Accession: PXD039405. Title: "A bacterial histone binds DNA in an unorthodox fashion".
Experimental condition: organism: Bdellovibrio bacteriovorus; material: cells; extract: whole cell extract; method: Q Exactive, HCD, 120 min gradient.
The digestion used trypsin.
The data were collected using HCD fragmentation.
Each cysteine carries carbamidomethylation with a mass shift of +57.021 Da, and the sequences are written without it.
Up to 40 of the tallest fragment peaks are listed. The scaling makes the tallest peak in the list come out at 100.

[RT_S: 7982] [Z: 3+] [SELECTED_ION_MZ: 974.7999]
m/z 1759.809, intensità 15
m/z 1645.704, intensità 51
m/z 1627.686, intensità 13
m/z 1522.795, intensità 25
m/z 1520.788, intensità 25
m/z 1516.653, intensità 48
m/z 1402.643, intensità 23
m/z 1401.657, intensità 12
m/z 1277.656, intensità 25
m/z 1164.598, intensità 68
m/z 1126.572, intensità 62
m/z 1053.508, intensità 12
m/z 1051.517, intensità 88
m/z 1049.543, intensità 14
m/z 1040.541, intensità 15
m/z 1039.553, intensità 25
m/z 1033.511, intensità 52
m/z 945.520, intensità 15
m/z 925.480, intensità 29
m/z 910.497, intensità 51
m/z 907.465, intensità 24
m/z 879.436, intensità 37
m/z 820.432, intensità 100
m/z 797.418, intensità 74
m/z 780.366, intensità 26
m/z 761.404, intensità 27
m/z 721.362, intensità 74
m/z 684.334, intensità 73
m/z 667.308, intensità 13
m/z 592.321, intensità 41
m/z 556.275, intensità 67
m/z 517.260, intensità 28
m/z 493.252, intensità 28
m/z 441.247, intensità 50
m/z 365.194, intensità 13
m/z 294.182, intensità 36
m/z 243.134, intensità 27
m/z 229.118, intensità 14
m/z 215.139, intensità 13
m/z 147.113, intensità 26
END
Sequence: LNHQVEVSSGILEDDCSELLQDFFK
Match confidence: firm
Molecular formula: C127H196N32O45S
Theoretical neutral mass: 2921.3753 Da
Mass error: +0.9 ppm
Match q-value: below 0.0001
Protein: tRNA-specific adenosine deaminase (tadA, Q6MR63)
Protein's organism: Bdellovibrio bacteriovorus
Neutral mass: 2921.378 Da
Fragment matches:
b7	820.432
b10	1051.517
b6	721.362
y6	797.418
y5	684.334
b11	1164.598
y4	556.275
y9	1126.572
b10-H2O	1033.511
y13	1645.704
y7	910.497
y3	441.247
y12	1516.653
b5	592.321
y2	294.182
b4	493.252
b10-H2O²⁺	517.260
internal LE	243.134
y1	147.113
y8	1039.553
b8	907.465
internal VE	229.118
y5-NH3	667.308
b3	365.194
internal LE-CO	215.139
y13-H2O	1627.686
y11	1401.657